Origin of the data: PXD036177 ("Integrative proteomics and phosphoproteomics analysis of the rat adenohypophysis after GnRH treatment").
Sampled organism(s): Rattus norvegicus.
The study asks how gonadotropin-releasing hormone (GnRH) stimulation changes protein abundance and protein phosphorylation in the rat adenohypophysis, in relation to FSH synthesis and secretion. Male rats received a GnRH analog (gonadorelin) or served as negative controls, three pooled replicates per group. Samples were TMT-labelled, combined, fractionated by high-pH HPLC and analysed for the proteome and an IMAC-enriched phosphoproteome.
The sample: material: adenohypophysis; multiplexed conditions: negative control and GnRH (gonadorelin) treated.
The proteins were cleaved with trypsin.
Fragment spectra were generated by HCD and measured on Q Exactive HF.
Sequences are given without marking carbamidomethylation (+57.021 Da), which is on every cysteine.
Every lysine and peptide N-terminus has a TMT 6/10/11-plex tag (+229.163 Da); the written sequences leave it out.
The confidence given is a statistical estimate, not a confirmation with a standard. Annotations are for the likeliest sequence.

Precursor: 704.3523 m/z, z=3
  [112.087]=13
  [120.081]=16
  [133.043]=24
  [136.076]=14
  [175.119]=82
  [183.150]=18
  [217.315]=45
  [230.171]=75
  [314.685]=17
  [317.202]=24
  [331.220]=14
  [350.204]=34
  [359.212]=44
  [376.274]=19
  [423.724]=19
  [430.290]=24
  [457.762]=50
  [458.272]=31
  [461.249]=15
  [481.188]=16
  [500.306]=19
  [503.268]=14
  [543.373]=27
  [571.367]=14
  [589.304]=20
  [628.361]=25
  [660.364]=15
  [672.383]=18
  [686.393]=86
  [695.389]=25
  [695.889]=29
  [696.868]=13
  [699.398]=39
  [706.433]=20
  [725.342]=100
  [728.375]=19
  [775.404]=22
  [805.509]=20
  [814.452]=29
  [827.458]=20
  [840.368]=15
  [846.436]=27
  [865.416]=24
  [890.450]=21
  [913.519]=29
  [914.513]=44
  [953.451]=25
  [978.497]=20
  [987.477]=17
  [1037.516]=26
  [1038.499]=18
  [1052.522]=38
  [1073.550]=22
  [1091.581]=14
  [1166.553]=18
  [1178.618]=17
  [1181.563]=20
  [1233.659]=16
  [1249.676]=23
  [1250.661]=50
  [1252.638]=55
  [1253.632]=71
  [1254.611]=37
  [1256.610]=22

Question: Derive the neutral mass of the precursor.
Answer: 2110.035 Da, obtained as 3 × (m/z − 1.00728).

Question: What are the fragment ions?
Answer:
| m/z | ion |
|---|---|
| 175.119 | y1 +R |
| 461.249 | y4 +SAQ |
| 589.304 | y5 +Q |
| 775.404 | y7 +SV |
| 890.450 | y8 +D |
| 1037.516 | y9 +F |
| 1166.553 | y10 +E |
| 500.306 | b3 +NGV |
| 628.361 | b4 +Q |
| 699.398 | b5 +A |
| 846.436 | b6 +M[+15.9949] |
| 112.087 | Imm-R-NH3 |
| 120.081 | Imm-F |
| 230.171 | intact tag |

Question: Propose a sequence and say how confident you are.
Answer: NGVQAM[+15.9949]VEFDSVQSAQR (99%)

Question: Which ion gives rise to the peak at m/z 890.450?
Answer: m/z 890.450 = y8; the last 8 residues (DSVQSAQR), charge 1+.